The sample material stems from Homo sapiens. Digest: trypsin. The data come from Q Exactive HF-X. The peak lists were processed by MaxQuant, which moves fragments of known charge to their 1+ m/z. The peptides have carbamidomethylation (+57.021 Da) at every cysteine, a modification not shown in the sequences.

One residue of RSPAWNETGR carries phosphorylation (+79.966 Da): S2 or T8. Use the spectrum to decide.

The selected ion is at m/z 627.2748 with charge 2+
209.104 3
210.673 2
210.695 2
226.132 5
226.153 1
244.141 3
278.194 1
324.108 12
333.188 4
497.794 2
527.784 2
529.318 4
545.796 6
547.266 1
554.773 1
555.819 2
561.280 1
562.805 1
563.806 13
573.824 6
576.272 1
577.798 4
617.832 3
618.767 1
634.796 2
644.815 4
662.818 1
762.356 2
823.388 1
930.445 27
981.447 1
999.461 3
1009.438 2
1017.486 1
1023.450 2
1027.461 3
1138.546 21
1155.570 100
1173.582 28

Answer: S2 (RS(ph)PAWNETGR). The signal assigned to b2 at 324.108, y3 at 333.188 and y8 at 930.445 is compatible with S2 and not with T8.

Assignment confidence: very strong, 99%
Peak annotations: {"b2-H3PO4": 226.132, "b2": 324.108, "y3": 333.188, "y5": 576.272, "prec-NH3^2+": 618.767, "y6": 762.356, "b7-H3PO4": 823.388, "y8": 930.445, "b9-H3PO4": 981.447, "y9-H3PO4": 999.461}